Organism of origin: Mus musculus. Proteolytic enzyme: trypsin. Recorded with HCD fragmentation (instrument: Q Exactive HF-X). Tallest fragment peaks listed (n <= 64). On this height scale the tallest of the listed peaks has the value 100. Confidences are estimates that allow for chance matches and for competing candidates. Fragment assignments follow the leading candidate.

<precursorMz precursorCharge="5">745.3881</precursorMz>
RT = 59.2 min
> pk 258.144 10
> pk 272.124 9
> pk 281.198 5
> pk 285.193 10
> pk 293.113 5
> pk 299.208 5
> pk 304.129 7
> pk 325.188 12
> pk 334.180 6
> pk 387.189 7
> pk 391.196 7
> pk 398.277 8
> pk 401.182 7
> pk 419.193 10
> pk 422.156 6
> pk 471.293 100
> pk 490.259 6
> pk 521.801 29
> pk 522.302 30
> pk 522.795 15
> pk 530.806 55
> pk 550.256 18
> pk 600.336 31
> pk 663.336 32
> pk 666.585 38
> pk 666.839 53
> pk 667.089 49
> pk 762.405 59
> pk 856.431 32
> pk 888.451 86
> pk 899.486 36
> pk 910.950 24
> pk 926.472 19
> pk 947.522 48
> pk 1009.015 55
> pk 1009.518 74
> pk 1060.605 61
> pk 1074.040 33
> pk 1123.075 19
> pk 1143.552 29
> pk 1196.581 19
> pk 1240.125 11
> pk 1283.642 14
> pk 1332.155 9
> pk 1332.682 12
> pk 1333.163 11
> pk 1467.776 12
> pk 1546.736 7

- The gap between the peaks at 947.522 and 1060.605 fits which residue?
  The gap equals 113.083 and corresponds to leucine or isoleucine (L/I), which has a residue mass of 113.084.

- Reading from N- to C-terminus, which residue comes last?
  It is lysine (K).

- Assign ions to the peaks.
  y4 471.293; y5 600.336; y8 899.486; y10 1143.552; y13 1467.776; y16^2 910.950; y18^2 1009.015; y20^2 1123.075; y22^2 1240.125; y23^2 1283.642; y24^2 1332.155; y24^3 888.451; b2 258.144; b3 387.189; b4 550.256; b5 663.336; b6 762.405; b8 947.522; b9 1060.605; b9^2 530.806; b9-H2O^2 521.801; int PSS 272.124; int VGK 285.193; int EY 293.113; int GKL 299.208; int PQV 325.188; int IVGK 398.277; int PSSF 419.193; int EEY 422.156; b9-H2O^2 isotope 522.302; y18^2 isotope 1009.518

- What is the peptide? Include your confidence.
  KEEYIVGKLPSSFVEPVHSEPVKDEDALEPQVK
Estimated confidence: 0.99
Alternatives: none found